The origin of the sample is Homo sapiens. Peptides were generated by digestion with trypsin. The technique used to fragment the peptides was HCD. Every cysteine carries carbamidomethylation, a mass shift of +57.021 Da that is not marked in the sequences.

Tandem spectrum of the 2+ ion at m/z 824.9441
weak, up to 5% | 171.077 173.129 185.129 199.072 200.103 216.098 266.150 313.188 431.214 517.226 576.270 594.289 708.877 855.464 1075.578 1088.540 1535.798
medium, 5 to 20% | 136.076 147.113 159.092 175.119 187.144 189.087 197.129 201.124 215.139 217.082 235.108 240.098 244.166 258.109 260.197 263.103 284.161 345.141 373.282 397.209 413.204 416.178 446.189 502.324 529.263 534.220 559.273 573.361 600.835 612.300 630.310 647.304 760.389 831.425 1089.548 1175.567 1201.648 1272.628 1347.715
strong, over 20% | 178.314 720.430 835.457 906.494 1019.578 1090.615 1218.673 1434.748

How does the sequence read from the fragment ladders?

The precursor ion (m/z 824.9441, charge 2+) has a neutral mass of 1647.874 Da.

y series (read from the C-terminus; start 19.018, water plus a proton):
y1 147.113: +128.095 = K
y2 260.197: +113.084 = L/I
y3 373.282: +113.085 = L/I
y4 502.324: +129.042 = E
y5 573.361: +71.037 = A
y6 720.430: +147.069 = F
y7 835.457: +115.027 = D
y8 906.494: +71.037 = A
y9 1019.578: +113.084 = L/I
y10 1090.615: +71.037 = A
y11 1218.673: +128.058 = Q
y12 1347.715: +129.042 = E
y13 1434.748: +87.033 = S
y14 1535.798: +101.050 = T
Final y -> MH+: 113.08 = L/I

The b ladder begins at 1.007 (a proton) and is read from the N-terminus:
b2 215.139: +214.132 = a gap that may be L/I + T (this step gives no order)
b4 431.214: +216.075 = a gap that may be D + T, or E + S (this step gives no order)
b5 559.273: +128.059 = Q
b6 630.310: +71.037 = A

Sequence matched: LTSEQALADFAELIK (theoretical mass 1647.872 Da). Note that the steps do not separate L from I.

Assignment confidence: firm, 99%
Assigned peaks: 147.113: y1+, 260.197: y2+, 373.282: y3+, 502.324: y4+, 573.361: y5+, 720.430: y6+, 835.457: y7+, 906.494: y8+, 1019.578: y9+, 1090.615: y10+, 1218.673: y11+, 1347.715: y12+, 1434.748: y13+, 1535.798: y14+, 215.139: b2+, 431.214: b4+, 559.273: b5+, 630.310: b6+, 1201.648: y11-NH3+, 600.835: y11-H2O++, 708.877: y13-H2O++, 197.129: b2-H2O+, 284.161: b3-H2O+, 413.204: b4-H2O+, 612.300: b6-H2O+, 187.144: a2+, 171.077: int. TS-H2O, 185.129: int. AL, 189.087: int. TS, 199.072: int. SE-H2O, 200.103: int. QA, 217.082: int. SE, 235.108: int. DF-CO, 240.098: int. EQ-H2O, 258.109: int. EQ, 263.103: int. DF, 313.188: int. QAL, 345.141: int. SEQ, 416.178: int. SEQA, 446.189: int. TSEQ